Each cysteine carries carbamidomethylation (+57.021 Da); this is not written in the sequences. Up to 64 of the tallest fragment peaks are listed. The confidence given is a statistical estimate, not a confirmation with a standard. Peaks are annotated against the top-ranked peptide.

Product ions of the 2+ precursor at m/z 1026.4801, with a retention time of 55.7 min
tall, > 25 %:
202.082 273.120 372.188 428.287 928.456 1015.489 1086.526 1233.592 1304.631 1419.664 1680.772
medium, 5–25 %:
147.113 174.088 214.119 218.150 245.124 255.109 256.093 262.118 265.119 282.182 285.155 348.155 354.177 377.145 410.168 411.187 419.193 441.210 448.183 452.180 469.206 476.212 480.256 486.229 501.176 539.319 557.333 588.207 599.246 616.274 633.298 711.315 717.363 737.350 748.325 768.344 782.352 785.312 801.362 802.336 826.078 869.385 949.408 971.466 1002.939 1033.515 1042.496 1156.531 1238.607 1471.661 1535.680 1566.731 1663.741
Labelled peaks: 273.120: b3+; 928.456: y8+; 428.287: y4+; 1015.489: y9+; 202.082: b2+; 1086.526: y10+; 1233.592: y11+; 1419.664: y13+; 1304.631: y12+; 1680.772: y15+; 372.188: b4+; 1566.731: y14+; 501.176: internal PNCE; 218.150: y2+; 255.109: b3-H2O+; 469.206: b5-NH3+; 245.124: a3+; 616.274: b6-NH3+; 717.363: y6+; 262.118: internal NF; 633.298: b6+; 214.119: internal VN; 448.183: internal NFDA; 557.333: y5+; 802.336: b8-NH3+; 282.182: internal PLA; 377.145: internal NFD; 256.093: b3-NH3+; 486.229: b5+; 1663.741: y15-NH3+; 711.315: internal PNCEPL; 147.113: y1+; 285.155: internal AVN; 748.325: b7+; 476.212: internal VNFD; 354.177: b4-H2O+; 949.408: b9-NH3+; 174.088: a2+; 539.319: y5-H2O+
Peptide: NSAVNFDAFASPNCEPLAK
Confidence in the match: very strong, 99%
Molecular formula: C89H134N24O30S | Mass error: +1.9 ppm | Explained intensity: 83% | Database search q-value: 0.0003 | Neutral mass: 2050.946 Da

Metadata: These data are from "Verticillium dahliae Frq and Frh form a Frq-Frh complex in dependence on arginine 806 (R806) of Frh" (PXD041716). The biological material was derived from Verticillium dahliae JR2. Sample conditions: strain: JR2; material: mycelium; medium: simulated xylem medium (liquid); time: 2 days. The peptides come from proteins digested with trypsin. Acquisition details: instrument Q Exactive HF, fragmentation HCD.